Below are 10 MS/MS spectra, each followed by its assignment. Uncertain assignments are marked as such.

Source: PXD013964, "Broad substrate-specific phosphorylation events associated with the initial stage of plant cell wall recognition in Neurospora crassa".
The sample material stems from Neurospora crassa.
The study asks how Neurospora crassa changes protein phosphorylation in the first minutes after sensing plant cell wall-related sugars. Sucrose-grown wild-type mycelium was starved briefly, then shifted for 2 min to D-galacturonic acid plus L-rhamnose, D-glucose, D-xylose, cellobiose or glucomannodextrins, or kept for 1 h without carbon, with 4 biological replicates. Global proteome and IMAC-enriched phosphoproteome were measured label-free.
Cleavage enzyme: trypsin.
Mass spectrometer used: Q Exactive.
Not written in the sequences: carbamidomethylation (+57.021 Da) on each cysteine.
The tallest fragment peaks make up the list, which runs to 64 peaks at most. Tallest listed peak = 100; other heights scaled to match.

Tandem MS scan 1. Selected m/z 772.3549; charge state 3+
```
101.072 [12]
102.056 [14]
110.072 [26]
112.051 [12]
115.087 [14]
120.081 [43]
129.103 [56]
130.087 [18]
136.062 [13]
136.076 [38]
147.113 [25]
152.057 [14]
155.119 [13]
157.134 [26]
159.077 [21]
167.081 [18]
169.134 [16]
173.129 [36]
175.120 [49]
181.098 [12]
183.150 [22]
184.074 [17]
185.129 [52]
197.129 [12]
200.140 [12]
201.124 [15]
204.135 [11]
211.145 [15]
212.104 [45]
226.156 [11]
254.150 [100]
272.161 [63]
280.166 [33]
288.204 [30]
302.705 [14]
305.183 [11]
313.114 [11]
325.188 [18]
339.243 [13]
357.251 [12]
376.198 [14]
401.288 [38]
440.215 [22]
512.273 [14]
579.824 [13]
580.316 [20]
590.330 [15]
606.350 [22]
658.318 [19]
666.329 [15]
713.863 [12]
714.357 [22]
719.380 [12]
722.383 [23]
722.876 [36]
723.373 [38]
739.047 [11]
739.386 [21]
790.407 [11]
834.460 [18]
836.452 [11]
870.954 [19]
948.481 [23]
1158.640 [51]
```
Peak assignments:
- 175.120: y1 +R
- 376.198: y3 +SN
- 590.330: y5 +TI
- 719.380: y6 +E
- 790.407: y7 +A
- 948.481: y9 +SA
- 1158.640: y11 +PI
- 579.824: y11(2+)
- 159.077: b2 +GT
- 212.104: b3-18
- 739.047: parent-98(3+)
- 102.056: imm(E)
- 136.076: imm(Y)
- 739.386: parent-98(3+) M+1
Peptide: GTATYYSIMS[+79.9663]PISAAETISNR via the M+2 peak
How sure: 35%
Lower-ranked matches: GTATYY[+79.9663]SIMSPISAAETISNR via the M+2 peak, probability 20%; GTATY[+79.9663]YSIMSPISAAETISNR via the M+2 peak, probability 15%; GTATYYS[+79.9663]IMSPISAAETISNR via the M+2 peak, probability 10%
The fragments leave the site open.

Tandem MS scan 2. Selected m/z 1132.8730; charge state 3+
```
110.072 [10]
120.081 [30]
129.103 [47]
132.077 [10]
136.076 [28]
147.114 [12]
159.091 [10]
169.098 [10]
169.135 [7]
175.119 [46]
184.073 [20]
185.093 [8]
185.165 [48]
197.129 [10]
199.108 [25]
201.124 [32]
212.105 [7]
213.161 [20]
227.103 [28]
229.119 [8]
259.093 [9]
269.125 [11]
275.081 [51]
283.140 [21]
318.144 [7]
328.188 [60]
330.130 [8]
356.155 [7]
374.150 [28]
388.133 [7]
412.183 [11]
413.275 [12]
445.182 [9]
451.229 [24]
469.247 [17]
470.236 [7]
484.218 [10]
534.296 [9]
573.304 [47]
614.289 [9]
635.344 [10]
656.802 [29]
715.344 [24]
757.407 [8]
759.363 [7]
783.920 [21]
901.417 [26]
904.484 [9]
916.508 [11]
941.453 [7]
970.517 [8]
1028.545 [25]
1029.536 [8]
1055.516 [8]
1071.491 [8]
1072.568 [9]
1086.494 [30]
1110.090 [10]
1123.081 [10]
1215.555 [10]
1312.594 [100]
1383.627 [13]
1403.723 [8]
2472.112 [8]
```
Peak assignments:
- 175.119: y1 +R
- 451.229: y3 +FE
- 614.289: y4 +Y
- 715.344: y5 +T
- 901.417: y6 +W
- 1086.494: y8 +GQ
- 1215.555: y9 +E
- 1312.594: y10 +P
- 656.802: y10(2+)
- 1383.627: y11 +A
- 213.161: b2 +LV
- 328.188: b3 +D
- 1028.545: b9
- 185.165: a2
- 169.098: int. AP
- 199.108: int. PE-28
- 201.124: int. DI-28
- 227.103: int. PE
- 229.119: int. DI
- 259.093: int. EE
- 330.130: int. EEA
- 388.133: int. EEE
- 412.183: int. TYF
- 484.218: int. PWEA
- 120.081: imm(F)
- 136.076: imm(Y)
- 159.091: imm(W)
Peptide: LVDIMTQARPWEALEEEAPEGQWTYFER via the M+2 peak
How sure: 85%
Lower-ranked matches: LVDIMTQ[+0.9840]ARPWEALEEEAPEGQWTYFER via the M+1 peak, probability 5%
Either deamidation, or the instrument picked a heavier isotope.
Mods: none; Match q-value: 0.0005; Stretches of unproven order: L1-V2, I4-R9, P10-E17, G21-Q22, F26-E27

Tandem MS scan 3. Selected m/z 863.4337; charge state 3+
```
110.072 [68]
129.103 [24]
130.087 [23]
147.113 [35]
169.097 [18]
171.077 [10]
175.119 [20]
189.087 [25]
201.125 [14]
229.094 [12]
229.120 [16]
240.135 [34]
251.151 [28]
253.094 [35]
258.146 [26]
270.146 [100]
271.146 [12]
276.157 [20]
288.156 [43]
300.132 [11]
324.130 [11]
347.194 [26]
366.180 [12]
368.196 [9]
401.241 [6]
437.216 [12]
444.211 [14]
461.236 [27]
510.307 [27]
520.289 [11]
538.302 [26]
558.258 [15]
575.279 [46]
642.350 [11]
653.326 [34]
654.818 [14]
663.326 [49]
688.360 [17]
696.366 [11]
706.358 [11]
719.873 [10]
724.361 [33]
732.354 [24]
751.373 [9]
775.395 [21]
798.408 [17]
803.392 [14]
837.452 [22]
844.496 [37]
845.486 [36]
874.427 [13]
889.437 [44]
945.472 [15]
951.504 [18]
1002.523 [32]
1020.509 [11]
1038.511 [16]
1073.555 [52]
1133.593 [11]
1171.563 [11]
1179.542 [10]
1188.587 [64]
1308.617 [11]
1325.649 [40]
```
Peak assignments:
- 147.113: y1 +K
- 189.087: y3(2+) +DD
- 461.236: y8(2+)
- 1020.509: y9 +V
- 575.279: y10(2+) +E
- 732.354: y13(2+) +ENA
- 129.103: y1-18
- 130.087: y1-17
- 803.392: y7-17
- 1002.523: y9-18
Peptide: LEQLDIDAILENAEVTKTDVDDK via the M+1 peak
How sure: 35%
Lower-ranked matches: RTSSSHSGPNQPGLGPRLWSPNQK, probability 15%; LEQLDIDAILEN[+0.9840]AEVTKTDVDDK, probability 5%

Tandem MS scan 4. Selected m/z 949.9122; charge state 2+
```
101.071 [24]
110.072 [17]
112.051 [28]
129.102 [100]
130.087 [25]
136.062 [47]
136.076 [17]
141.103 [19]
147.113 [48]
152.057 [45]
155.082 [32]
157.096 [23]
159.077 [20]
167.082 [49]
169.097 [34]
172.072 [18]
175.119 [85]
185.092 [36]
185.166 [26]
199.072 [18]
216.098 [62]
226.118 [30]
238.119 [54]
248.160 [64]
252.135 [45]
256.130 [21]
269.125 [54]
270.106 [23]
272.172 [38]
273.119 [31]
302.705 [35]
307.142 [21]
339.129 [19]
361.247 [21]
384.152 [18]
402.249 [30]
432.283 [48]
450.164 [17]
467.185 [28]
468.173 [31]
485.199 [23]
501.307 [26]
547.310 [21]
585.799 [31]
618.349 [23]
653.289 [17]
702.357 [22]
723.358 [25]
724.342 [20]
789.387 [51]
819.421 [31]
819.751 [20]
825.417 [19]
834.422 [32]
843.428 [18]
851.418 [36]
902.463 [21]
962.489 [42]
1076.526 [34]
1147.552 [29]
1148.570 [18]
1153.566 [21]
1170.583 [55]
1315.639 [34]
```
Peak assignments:
- 147.113: y1 +K
- 248.160: y2 +T
- 361.247: y3 +L
- 432.283: y4 +A
- 547.310: y5 +D
- 618.349: y6 +A
- 834.422: y8 +SE
- 962.489: y10 +GA
- 1076.526: y11 +N
- 1147.552: y12 +A
- 1315.639: y14 +PA
- 216.098: b2 +TN
- 273.119: b3 +G
- 129.102: y1-18
- 130.087: y1-17
- 199.072: b2-17
- 384.152: b4-18
- 485.199: b5-98
- 653.289: b7-98
Peptide: TNGET[+79.9663]PAANGASEADALTK via the M+1 peak
How sure: 99%
Mods: phosphorylation on T5; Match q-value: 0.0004; Stretches of unproven order: T1-N2, E4-T5, P6-A7, G10-A11, S12-E13

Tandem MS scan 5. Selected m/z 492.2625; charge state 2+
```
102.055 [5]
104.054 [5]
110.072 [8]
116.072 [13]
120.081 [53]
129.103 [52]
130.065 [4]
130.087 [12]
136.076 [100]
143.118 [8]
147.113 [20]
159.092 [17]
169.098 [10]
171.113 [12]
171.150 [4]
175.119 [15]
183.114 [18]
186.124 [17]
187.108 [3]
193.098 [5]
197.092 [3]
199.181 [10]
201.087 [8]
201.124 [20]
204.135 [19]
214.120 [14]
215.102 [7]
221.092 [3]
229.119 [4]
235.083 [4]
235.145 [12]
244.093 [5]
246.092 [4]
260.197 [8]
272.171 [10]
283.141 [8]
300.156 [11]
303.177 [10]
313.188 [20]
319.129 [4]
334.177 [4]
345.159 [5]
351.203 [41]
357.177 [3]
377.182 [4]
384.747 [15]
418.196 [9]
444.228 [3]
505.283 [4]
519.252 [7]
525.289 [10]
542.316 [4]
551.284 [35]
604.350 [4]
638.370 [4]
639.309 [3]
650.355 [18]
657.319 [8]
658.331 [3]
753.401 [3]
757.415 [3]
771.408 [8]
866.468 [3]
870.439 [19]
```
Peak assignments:
- 147.113: y1 +K
- 204.135: y2 +G
- 351.203: y3 +F
- 551.284: y5 +GE[+14.0157]
- 650.355: y6 +V
- 870.439: y8 +GY
- 171.113: b2 +IG
- 334.177: b3 +Y
- 129.103: y1-18
- 130.087: y1-17
- 186.124: y2-18
- 187.108: y2-17
- 143.118: a2
- 193.098: int. GY-28
- 201.087: int. GE[+14.0157]
- 221.092: int. GY
- 300.156: int. VGE[+14.0157]
- 377.182: int. GYVG
- 120.081: imm(F)
- 136.076: imm(Y)
Peptide: IGYVGE[+14.0157]FGK
How sure: 90%
Mods: methylation on E6; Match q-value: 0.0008; Stretches of unproven order: G5-E6

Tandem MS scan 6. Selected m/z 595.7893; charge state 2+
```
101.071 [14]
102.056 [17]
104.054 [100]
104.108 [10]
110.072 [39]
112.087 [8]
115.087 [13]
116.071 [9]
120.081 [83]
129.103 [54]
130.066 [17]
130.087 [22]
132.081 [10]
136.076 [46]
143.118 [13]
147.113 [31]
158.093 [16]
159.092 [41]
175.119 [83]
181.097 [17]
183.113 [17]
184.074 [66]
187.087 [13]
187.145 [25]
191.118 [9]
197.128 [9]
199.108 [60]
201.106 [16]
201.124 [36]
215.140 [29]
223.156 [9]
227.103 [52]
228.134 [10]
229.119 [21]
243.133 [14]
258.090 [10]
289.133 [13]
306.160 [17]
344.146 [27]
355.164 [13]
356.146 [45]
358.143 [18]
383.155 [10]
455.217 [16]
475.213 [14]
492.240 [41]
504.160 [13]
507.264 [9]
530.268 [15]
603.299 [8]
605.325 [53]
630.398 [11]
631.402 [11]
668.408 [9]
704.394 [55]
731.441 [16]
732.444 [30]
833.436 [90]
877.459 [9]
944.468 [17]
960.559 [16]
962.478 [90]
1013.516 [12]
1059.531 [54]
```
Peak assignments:
- 175.119: y1 +R
- 306.160: y2 +M
- 492.240: y3 +W
- 605.325: y4 +L
- 704.394: y5 +V
- 833.436: y6 +Q[+0.9840]
- 962.478: y7 +E
- 1059.531: y8 +P
- 530.268: y8(2+)
- 358.143: b3 +MPE
- 158.093: y1-17
- 289.133: y2-17
- 475.213: y3-17
- 944.468: y7-18
- 201.106: a2
- 199.108: int. PE-28
- 201.124: int. Q[+0.9840]V-28
- 227.103: int. PE
- 229.119: int. Q[+0.9840]V
- 356.146: int. PEQ[+0.9840]
- 455.217: int. PEQ[+0.9840]V
- 102.056: imm(E)
- 104.054: imm(M)
- 112.087: imm(R-17)
- 159.092: imm(W)
Peptide: MPEQ[+0.9840]VLWMR
How sure: 99%
Mods: deamidation on Q4; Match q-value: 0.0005; Stretches of unproven order: none

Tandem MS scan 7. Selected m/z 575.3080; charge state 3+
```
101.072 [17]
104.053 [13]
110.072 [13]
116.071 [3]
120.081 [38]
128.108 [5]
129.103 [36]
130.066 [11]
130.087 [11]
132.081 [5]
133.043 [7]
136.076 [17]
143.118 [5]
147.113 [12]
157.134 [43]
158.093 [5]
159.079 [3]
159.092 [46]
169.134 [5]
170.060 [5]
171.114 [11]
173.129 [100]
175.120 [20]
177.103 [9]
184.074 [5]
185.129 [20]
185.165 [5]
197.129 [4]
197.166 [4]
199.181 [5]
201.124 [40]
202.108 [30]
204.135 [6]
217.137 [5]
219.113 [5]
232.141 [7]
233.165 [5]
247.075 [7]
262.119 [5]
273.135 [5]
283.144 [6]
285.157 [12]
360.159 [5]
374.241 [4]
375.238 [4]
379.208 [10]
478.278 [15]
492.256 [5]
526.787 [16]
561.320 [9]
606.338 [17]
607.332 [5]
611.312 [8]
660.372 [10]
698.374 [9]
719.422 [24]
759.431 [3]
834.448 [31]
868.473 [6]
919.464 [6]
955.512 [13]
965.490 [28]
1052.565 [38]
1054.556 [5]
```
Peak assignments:
- 175.120: y1 +R
- 375.238: y3 +TV
- 561.320: y4 +W
- 698.374: y5 +H
- 868.473: y7 +GL
- 955.512: y8 +S
- 1052.565: y9 +P
- 526.787: y9(2+)
- 201.124: b2 +TV
- 158.093: y1-17
- 611.312: y10-17(2+)
- 173.129: a2
- 285.157: int. LGN
- 492.256: int. PSGLH
- 110.072: imm(H)
- 159.092: imm(W)
Peptide: TVLGNWPSGLHWTVR via the M+1 peak
How sure: 98%
Mods: none; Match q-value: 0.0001; Stretches of unproven order: T1-V2, L3-W6, G9-L10, T13-V14

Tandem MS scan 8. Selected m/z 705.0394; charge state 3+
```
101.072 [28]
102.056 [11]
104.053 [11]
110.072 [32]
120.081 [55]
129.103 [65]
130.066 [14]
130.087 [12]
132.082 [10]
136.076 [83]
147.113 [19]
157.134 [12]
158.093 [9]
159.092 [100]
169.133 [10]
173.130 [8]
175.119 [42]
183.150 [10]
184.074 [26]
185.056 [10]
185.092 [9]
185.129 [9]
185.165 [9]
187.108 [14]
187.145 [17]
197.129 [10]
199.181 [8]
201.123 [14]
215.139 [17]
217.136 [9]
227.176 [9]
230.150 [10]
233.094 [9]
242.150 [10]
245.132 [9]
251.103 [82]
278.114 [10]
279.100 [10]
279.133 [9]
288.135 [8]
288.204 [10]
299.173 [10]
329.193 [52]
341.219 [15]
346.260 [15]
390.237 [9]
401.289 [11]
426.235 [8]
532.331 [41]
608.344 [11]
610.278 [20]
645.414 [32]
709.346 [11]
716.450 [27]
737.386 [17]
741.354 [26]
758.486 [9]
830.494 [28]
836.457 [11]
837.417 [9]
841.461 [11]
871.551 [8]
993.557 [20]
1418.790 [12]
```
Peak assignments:
- 175.119: y1 +R
- 288.204: y2 +I
- 401.289: y3 +L
- 532.331: y4 +M
- 645.414: y5 +I
- 716.450: y6 +A
- 830.494: y7 +N
- 993.557: y8 +Y
- 1418.790: y12
- 279.100: b2 +DY
- 158.093: y1-17
- 251.103: a2
- 157.134: int. AI-28
- 173.130: int. SL-28
- 185.092: int. PS
- 185.129: int. AI
- 199.181: int. LI-28
- 201.123: int. SL
- 217.136: int. IM-28
- 227.176: int. LI
- 230.150: int. TK
- 242.150: int. LQ
- 245.132: int. IM
- 278.114: int. YN
- 288.135: int. WT
- 299.173: int. NAI
- 426.235: int. PSLQ
- 101.072: imm(Q)
- 104.053: imm(M)
- 136.076: imm(Y)
- 159.092: imm(W)
Peptide: DYWTKPSLQYNAIMLIR via the M+1 peak
How sure: 99%
Mods: none; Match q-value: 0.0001; Stretches of unproven order: D1-Y2, W3-K5, P6-Q9

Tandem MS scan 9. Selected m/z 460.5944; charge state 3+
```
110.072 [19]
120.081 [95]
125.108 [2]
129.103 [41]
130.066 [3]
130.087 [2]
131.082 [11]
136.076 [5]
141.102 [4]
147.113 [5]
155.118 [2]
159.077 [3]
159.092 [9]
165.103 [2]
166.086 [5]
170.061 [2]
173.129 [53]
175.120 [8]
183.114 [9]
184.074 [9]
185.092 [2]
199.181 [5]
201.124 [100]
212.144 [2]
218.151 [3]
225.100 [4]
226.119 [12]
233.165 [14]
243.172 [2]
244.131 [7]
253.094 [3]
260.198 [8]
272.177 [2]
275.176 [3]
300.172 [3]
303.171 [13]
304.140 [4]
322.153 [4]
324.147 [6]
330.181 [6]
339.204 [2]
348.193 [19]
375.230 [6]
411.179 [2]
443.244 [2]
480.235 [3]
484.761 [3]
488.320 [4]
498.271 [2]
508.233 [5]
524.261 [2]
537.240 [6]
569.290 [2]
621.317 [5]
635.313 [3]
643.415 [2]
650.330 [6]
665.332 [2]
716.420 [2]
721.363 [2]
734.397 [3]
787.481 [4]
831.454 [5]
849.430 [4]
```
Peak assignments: nothing assigned
Peptide: not identified

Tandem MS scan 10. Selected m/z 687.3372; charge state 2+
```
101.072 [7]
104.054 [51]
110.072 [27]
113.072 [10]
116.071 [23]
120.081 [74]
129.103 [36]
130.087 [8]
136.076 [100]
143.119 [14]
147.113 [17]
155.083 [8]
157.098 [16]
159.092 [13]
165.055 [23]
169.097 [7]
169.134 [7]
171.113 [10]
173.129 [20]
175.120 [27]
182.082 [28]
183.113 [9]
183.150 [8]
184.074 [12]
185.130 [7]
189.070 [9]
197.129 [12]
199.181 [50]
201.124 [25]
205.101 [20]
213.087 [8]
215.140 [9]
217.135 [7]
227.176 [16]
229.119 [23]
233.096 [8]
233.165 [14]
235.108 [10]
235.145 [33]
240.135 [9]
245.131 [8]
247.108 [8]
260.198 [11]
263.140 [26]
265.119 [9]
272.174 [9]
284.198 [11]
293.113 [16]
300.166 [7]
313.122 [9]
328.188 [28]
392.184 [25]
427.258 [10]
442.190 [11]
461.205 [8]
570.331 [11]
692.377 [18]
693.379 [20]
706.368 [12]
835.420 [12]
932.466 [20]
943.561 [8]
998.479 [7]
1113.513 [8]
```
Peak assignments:
- 175.120: y1 +R
- 835.420: y6
- 998.479: y7 +Y
- 1113.513: y8 +D
- 300.166: y2-18
- 233.165: a2
- 104.054: imm(M)
- 120.081: imm(F)
- 136.076: imm(Y)
Peptide: LFDYCLMIE[+14.0157]R
How sure: 40%